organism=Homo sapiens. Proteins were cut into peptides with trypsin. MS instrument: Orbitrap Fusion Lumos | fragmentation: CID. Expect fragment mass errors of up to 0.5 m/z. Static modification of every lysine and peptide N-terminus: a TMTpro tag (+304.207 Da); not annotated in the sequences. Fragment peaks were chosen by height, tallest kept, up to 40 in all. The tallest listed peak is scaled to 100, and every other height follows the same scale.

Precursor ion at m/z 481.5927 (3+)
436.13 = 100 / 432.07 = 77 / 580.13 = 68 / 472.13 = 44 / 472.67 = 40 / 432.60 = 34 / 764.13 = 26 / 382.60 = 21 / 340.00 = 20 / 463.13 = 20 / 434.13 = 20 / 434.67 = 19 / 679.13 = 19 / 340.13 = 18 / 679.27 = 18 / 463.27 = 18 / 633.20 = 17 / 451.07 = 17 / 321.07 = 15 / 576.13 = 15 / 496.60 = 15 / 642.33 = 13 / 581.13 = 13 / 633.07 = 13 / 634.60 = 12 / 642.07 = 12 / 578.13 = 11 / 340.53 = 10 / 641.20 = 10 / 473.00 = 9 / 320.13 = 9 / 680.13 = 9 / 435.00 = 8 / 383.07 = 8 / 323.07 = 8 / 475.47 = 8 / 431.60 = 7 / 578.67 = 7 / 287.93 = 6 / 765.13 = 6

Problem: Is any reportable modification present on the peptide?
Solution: No modifications to list.

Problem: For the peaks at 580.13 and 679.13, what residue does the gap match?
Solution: Gap of 99.00 observed, consistent with residue mass 99.07 for valine (V).

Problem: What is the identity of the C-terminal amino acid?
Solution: That is arginine (R).

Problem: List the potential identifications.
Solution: DGVGMVEYLR - 0.99

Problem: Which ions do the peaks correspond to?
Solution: 287.93 y2+ +LR; 451.07 y3+ +Y; 580.13 y4+ +E; 679.13 y5+ +V; 340.00 y5++; 576.13 b3+ +DGV; 633.20 b4+ +G; 764.13 b5+ +M; 382.60 b5++; 432.07 b6++ +V; 496.60 b7++ +E; 578.13 b8++ +Y; 634.60 b9++ +L; 434.13 y7++ or y3-NH3+; 475.47 precursor-H2O+++; 581.13 y4+ M+1; 765.13 b5+ M+1

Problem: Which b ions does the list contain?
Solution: b3, b4, b5, b6, b7, b8 and b9.

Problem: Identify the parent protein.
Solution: Serine/arginine-rich splicing factor 9 (SRSF9, Q13242), residues 145 to 154.

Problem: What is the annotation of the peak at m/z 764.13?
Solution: The m/z 764.13 peak is b5+, meaning the first 5 residues (DGVGM), charge 1+.